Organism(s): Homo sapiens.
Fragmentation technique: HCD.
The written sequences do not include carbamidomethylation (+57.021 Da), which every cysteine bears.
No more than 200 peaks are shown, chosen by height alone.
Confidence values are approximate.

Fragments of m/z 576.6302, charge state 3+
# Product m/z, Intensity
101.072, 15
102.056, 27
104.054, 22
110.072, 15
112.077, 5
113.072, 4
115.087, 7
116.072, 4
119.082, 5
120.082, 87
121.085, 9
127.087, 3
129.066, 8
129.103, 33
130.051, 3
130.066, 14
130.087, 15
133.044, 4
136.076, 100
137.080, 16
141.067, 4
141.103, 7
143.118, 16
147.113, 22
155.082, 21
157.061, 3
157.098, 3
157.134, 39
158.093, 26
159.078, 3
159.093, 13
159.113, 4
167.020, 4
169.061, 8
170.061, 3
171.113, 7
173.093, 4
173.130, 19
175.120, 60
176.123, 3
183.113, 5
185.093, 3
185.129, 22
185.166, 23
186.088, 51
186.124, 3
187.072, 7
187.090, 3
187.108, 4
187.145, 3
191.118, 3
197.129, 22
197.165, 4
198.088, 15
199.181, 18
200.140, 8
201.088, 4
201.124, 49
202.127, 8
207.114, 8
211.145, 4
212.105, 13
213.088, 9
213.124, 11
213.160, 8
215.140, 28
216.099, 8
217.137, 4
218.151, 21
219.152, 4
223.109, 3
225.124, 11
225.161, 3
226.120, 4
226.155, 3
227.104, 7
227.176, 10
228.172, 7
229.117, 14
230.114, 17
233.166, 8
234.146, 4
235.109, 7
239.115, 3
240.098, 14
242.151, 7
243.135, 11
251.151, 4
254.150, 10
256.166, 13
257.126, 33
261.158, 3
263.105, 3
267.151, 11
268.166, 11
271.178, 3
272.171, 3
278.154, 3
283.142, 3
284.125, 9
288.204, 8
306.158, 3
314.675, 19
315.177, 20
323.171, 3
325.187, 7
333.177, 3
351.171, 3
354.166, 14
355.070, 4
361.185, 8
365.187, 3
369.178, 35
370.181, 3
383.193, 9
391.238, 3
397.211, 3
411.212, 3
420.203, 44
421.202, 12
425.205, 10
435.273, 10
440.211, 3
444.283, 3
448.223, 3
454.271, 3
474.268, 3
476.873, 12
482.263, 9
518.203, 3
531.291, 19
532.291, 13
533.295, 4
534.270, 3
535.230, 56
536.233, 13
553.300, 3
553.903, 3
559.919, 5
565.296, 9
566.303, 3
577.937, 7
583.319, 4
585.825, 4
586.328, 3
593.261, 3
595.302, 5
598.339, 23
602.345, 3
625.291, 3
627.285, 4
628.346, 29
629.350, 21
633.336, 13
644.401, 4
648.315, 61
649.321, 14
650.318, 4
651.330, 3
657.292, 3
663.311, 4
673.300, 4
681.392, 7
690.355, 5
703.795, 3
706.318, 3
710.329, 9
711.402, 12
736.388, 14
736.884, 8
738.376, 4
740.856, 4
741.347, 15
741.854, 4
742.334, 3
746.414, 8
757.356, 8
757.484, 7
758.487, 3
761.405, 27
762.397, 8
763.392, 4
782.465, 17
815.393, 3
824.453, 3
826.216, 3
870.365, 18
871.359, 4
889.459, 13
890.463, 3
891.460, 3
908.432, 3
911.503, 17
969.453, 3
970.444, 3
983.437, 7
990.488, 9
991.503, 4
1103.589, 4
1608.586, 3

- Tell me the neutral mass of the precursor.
  1726.869 Da, from (m/z − 1.00728) × 3.

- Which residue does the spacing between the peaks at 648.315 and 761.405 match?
  A gap of 113.090 fits leucine or isoleucine (L/I), residue mass 113.084.

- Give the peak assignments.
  {"101.072": "immonium Q", "104.054": "immonium M", "158.093": "a2", "169.061": "b2-NH3", "175.120": "y1", "176.123": "y1 isotope", "186.088": "b2", "187.090": "b2 isotope", "226.120": "internal APG", "239.115": "b3-H2O", "240.098": "b3-NH3", "254.150": "internal PGV", "257.126": "b3", "306.158": "y2", "325.187": "internal APGV", "369.178": "internal PGVD", "370.181": "internal PGVD isotope", "420.203": "y3", "482.263": "internal PGVDL", "518.203": "y4-NH3", "535.230": "y4", "536.233": "y4 isotope", "625.291": "b7", "648.315": "y5", "649.321": "y5 isotope", "736.388": "y13^2+", "736.884": "y13^2+ isotope", "738.376": "b8", "761.405": "y6", "889.459": "y7", "890.463": "y7 isotope", "891.460": "y7 2nd isotope", "1103.589": "y9"}

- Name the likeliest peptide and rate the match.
  NAAPGVDLTQLLN[Deamidated]NMR (almost certain, 98%)

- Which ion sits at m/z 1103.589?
  m/z 1103.589, ion y9, the last 9 residues (LTQLLNNMR), charge 1+.

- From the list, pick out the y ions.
  y1, y2, y3, y4, y5, y6, y7, y9 and y13.